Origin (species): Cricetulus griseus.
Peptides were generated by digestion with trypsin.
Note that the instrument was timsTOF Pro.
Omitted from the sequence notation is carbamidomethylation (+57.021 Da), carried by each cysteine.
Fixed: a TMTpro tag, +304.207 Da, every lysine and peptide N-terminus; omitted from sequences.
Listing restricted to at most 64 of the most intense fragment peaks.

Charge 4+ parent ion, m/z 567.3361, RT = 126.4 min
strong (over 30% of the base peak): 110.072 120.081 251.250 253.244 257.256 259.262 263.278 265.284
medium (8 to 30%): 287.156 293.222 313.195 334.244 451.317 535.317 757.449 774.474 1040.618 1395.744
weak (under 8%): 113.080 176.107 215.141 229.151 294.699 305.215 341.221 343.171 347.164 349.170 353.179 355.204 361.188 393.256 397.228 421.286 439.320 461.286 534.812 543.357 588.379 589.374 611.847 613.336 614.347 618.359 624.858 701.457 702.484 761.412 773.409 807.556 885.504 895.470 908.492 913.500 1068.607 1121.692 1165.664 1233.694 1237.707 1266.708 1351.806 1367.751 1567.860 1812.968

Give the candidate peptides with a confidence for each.
VRVDFFPTEIGLHK (99%)

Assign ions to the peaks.
y(1) 451.317, y(2) 588.379, y(3) 701.457, b(4) 774.474, b(6) 1068.607, b(6)++ 534.812, b(7) 1165.664, b(8) 1266.708, b(9) 1395.744, b(13)++ 908.492, b(2)-NH3 543.357, b(4)-NH3 757.449, b(8)-H2O++ 624.858, a(6) 1040.618, a(9) 1367.751, H immonium 110.072, F immonium 120.081, tag ion 305.215

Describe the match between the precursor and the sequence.
The error is +1.0 ppm relative to the theoretical m/z of 567.3355.

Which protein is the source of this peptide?
Protein-glutamine gamma-glutamyltransferase 2 (Tgm2, G3GXZ0), residues 649 to 662.

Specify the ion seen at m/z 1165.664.
At m/z 1165.664 the ion is b(7), which denotes the first 7 residues (VRVDFFP), charge 1+.